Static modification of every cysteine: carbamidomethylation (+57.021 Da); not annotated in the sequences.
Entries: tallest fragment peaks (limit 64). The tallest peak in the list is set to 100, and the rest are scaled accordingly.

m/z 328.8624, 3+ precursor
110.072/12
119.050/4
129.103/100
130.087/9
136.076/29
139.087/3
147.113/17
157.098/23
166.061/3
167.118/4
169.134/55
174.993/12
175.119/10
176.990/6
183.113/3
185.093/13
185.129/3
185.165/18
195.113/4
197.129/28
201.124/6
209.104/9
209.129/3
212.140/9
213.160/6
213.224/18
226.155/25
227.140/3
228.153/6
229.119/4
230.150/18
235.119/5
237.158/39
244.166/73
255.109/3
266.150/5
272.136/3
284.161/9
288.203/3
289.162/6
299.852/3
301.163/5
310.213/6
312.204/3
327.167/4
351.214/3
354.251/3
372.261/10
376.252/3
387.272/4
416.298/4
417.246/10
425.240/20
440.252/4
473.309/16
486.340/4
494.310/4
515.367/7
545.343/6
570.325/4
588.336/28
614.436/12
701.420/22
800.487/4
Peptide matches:
  SPVLDTKPK [confident]
PTMs: none; Error: +0.2 ppm; Intensity explained: 56%; Backbone bonds with an ion: 8 of 8; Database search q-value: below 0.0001; Source protein: Chloride channel CLIC-like protein 1 (CLCC1, Q96S66); Species: Homo sapiens; Neutral mass: 983.565 Da
Peak assignments:
110.072/12 none
119.050/4 none
129.103/100 y1-H2O+
130.087/9 y1-NH3+
136.076/29 none
139.087/3 none
147.113/17 y1+
157.098/23 a2+
166.061/3 none
167.118/4 none
169.134/55 none
174.993/12 none
175.119/10 none
176.990/6 none
183.113/3 none
185.093/13 b2+
185.129/3 none
185.165/18 none
195.113/4 none
197.129/28 none
201.124/6 none
209.104/9 none
209.129/3 none
212.140/9 none
213.160/6 none
213.224/18 none
226.155/25 y2-H2O+
227.140/3 y2-NH3+
228.153/6 y4-H2O++
229.119/4 none
230.150/18 none
235.119/5 none
237.158/39 y4++
244.166/73 y2+
255.109/3 none
266.150/5 b3-H2O+
272.136/3 none
284.161/9 b3+
288.203/3 none
289.162/6 none
299.852/3 y8+++
301.163/5 none
310.213/6 int. PVL
312.204/3 none
327.167/4 none
351.214/3 y6++
354.251/3 y3-H2O+
372.261/10 y3+
376.252/3 none
387.272/4 none
416.298/4 none
417.246/10 none
425.240/20 int. PVLD
440.252/4 none
473.309/16 y4+
486.340/4 none
494.310/4 none
515.367/7 none
545.343/6 none
570.325/4 y5-H2O+
588.336/28 y5+
614.436/12 none
701.420/22 y6+
800.487/4 y7+

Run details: Monoclonal antibodies were used to immunoprecipitate their target proteins from cell culture extracts, maize or zebrafish tissue lysates. The specific bands, identified by comparison with a negative antibody control on SDS-PAGE and Western blot, were excised and analysed by LC-MS/MS to identify the antigen. The proteins were cleaved with trypsin. Fragmentation technique: HCD.